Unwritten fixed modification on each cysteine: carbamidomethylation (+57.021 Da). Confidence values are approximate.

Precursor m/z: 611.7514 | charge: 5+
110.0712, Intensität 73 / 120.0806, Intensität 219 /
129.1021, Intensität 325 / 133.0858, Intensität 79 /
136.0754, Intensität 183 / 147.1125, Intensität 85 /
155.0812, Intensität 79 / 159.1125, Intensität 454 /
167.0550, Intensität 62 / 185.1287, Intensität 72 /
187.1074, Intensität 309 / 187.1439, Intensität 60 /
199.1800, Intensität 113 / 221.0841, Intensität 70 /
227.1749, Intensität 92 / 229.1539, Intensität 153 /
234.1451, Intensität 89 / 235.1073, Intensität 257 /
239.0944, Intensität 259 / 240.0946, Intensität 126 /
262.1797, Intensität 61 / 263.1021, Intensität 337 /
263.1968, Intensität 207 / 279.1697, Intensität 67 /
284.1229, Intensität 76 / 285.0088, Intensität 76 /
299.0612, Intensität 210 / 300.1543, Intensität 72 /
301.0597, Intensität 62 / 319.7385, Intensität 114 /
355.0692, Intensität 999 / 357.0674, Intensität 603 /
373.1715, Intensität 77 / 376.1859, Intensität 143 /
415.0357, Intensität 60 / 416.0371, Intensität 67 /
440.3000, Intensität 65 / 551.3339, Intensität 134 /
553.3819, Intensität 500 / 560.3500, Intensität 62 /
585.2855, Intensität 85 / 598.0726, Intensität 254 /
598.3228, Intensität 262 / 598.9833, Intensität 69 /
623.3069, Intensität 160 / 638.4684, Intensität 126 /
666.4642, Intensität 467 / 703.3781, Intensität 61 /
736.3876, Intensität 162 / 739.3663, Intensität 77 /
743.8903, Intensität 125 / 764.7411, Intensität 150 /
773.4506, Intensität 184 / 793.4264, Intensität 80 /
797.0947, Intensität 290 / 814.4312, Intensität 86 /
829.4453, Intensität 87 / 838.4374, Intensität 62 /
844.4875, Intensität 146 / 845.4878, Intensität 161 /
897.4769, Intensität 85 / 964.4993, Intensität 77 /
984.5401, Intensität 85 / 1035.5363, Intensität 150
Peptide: AVRLLLPGELAKHAVSEGTKAVTKYTSSK
Confidence: 0.90
Next best: n/a
Mods: none | Formula: C136H232N38O41 | Monoisotopic mass: 3053.7237 Da | Precursor error: -1.0 ppm | Intensity explained: 29% | Order not shown by the fragments: A1-L4, G8-K12, H13-A14, S16-K20, A21-V22, T23-K24, Y25-S27
Assigned peaks:
147.1125 → y1
234.1451 → y2
585.2855 → y5
814.4312 → y7
984.5401 → y9
743.8903 → y14^2
793.4264 → y15^2
897.4769 → y17^2
764.7411 → y22^3
797.0947 → y23^3
440.3000 → b4
553.3819 → b5
666.4642 → b6
129.1021 → y1-H2O
638.4684 → a6
284.1229 → int. PGE
300.1543 → int. GEL
373.1715 → int. VSEG
110.0712 → imm. H
136.0754 → imm. Y

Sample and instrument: Species: Homo sapiens. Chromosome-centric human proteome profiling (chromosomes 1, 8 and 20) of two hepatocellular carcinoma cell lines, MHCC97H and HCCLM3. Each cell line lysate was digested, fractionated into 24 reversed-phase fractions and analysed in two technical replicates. Recorded for this sample: run type: fraction series; strain: MHCC97H; material: cells; health: hepatocellular carcinoma; method: Q Exactive, data-dependent LC-MS/MS. Peptide fragmentation: HCD.